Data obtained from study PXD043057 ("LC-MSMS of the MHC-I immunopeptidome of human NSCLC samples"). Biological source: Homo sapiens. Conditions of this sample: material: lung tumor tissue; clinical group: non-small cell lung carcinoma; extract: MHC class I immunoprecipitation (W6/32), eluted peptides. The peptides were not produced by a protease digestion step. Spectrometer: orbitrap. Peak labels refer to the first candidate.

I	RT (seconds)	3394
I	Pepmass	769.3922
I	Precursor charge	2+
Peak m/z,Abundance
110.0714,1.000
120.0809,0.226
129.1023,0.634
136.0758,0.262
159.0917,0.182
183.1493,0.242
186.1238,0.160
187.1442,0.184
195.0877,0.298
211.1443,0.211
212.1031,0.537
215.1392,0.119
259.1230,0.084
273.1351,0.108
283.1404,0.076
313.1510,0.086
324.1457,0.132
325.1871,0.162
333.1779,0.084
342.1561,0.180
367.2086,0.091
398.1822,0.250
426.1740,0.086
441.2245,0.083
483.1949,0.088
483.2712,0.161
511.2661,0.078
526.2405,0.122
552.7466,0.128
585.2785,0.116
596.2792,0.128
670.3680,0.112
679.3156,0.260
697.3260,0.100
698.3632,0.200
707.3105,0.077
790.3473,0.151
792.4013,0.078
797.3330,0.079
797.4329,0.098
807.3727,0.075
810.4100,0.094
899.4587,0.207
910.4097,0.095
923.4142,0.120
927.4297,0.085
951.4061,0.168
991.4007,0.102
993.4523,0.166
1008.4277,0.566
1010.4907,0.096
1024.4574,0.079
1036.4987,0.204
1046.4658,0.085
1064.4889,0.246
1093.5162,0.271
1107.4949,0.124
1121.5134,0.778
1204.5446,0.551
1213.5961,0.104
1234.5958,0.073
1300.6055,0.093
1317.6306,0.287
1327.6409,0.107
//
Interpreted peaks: y10 899.4587 | y12 +WQ 1213.5961 | y13 +N 1327.6409 | b2 +LP 211.1443 | b3 +N 325.1871 | b4 +W 511.2661 | b9 927.4297 | b10 +H 1064.4889 | b11 +G 1121.5134 | b12 +L 1234.5958 | y10-H2O(2+) 441.2245 | y11-NH3 1010.4907 | b6-NH3 679.3156 | b9-NH3 910.4097 | b11-NH3(2+) 552.7466 | b13-H2O 1317.6306 | a2 183.1493 | a4 483.2712 | a10 1036.4987 | a11 1093.5162 | internal-PNW 398.1822 | internal-PNWQ 526.2405 | immonium H 110.0714 | immonium W 159.0917
Putative peptide: LPNWQGSGSHGLTIA (0.99)
Molecular formula: C68H104N20O21
Theoretical neutral mass: 1536.7685 Da
Matched intensity: 44%
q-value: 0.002